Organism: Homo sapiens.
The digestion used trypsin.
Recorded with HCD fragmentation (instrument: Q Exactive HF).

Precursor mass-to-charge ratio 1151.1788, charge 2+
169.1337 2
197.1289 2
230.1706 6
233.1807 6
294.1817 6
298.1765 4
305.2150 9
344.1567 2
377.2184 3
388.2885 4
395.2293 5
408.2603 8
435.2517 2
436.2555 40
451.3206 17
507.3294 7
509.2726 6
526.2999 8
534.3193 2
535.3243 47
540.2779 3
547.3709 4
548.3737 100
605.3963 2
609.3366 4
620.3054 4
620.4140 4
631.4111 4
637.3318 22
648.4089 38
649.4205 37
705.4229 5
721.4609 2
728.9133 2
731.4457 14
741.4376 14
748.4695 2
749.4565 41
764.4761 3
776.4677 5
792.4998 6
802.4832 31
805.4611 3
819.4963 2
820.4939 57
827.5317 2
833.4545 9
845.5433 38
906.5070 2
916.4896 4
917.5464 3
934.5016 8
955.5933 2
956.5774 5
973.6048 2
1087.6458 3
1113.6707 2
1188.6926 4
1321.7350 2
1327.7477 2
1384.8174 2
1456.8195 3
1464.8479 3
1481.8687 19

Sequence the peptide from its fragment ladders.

The precursor's neutral mass is 2300.343 Da, given m/z 1151.1788 and charge 2+.

y series, read from the C-terminus, starting from water plus a proton (19.018):
y1 451.3206: +432.3028 = K(+304.21)
y2 548.3737: +97.0531 = P
y3 649.4205: +101.0468 = T
y5 845.5433: +196.1228 = a gap that fits P + V (order open)
y6 973.6048: +128.0615 = Q
y7 1087.6458: +114.0410 = N
y8 1188.6926: +101.0468 = T
y10 1384.8174: +196.1248 = a gap that fits P + V (order open)
y11 1481.8687: +97.0513 = P
Delta (MH+ - last y): 819.48 = a stretch of undetermined residues

b series from the N-terminal end, starting value H+ (1.007):
b1 436.2555: +435.2482 = M with the terminal +304.21
b2 535.3243: +99.0688 = V
b3 648.4089: +113.0846 = L/I
b4 749.4565: +101.0476 = T
b5 820.4939: +71.0374 = A
b6 917.5464: +97.0525 = P
b8 1113.6707: +196.1243 = a gap that fits P + V (order open)
b? 1456.8195: +343.1488 = a stretch of undetermined residues

The steps fix [TMTpro]-MVLTAP[196.1243]TNQ[196.1228]TPK[TMTpro], where a mass stands for residues that they leave open. Read L as L or I.

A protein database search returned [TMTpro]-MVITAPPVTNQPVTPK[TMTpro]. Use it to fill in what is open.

Gap 196.1243 -> PV (196.121)
Gap 196.1228 -> PV (196.121)
Its calculated mass is 2300.342 Da, and the precursor gives 2300.343.

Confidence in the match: 0.99
Annotated peaks:
ion	m/z
int(PV-CO)	169.1337
int(PV)	197.1289
int(PPV)	294.1817
int(PVT)	298.1765
intact tag	305.2150
int(TNQ)	344.1567
int(PPVT)	395.2293
a1	408.2603
b1	436.2555
y1	451.3206
a2	507.3294
int(PPVTN)	509.2726
b2	535.3243
int(PVTNQ)	540.2779
y2	548.3737
a3	620.4140
y3-H2O	631.4111
int(PPVTNQ)	637.3318
b3	648.4089
y3	649.4205
a4	721.4609
b4-H2O	731.4457
y11^2+	741.4376
b4	749.4565
a5	792.4998
b5-H2O	802.4832
b5	820.4939
y5-H2O	827.5317
y5	845.5433
b6	917.5464
y6-H2O	955.5933
y6-NH3	956.5774
y6	973.6048
y7	1087.6458
b8	1113.6707
y8	1188.6926
y10	1384.8174
b11	1456.8195
y11-NH3	1464.8479
y11	1481.8687